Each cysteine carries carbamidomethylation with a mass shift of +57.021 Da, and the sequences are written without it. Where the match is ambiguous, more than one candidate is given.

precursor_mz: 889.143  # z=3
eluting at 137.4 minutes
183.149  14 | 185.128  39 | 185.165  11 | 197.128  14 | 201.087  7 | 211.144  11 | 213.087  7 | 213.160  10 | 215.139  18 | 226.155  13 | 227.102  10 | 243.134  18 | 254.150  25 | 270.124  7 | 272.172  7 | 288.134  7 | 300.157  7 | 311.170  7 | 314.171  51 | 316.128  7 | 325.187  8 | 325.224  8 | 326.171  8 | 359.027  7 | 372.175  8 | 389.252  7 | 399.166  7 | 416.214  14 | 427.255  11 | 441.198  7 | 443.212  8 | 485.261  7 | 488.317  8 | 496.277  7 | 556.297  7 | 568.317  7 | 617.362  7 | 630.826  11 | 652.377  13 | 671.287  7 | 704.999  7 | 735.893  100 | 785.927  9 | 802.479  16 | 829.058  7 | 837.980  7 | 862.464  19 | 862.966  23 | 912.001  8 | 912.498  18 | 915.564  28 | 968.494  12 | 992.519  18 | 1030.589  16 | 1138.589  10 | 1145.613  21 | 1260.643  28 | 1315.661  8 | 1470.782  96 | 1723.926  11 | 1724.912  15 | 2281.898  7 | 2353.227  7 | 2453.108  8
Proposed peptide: ALELEWTVGPVPIDDDLGKEVITR
Reliability: very high
Mods: none
Identified fragments: {"y13++": 735.893, "y13": 1470.782, "b3": 314.171, "b2": 185.128, "y11": 1260.643, "y8": 915.564, "int VGP": 254.150, "y16++ 13C": 862.966, "y10": 1145.613, "y16++": 862.464, "int IT": 215.139, "int LE": 243.134, "y7": 802.479, "y9": 1030.589, "int PI-CO": 183.149, "int PV": 197.128, "y11++": 630.826, "y16": 1723.926, "int PI": 211.144, "b4": 427.255, "int VI-CO": 185.165, "int VI": 213.160, "int ELE": 372.175, "int PID": 326.171, "y17++": 912.001, "y4": 488.317, "int WT": 288.134, "y5": 617.362, "int EW": 316.128, "int PIDD": 441.198, "y3": 389.252, "b5": 556.297, "int LELE": 485.261, "int WT-H2O": 270.124}

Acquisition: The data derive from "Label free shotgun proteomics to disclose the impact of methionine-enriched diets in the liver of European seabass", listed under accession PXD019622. The analysed material came from Dicentrarchus labrax. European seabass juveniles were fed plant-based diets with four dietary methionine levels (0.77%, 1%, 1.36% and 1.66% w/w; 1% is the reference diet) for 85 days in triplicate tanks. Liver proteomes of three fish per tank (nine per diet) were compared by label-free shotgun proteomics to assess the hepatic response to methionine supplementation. Sample details: material: liver; time: 85 days of feeding. Digested with trypsin. Measured on Q Exactive.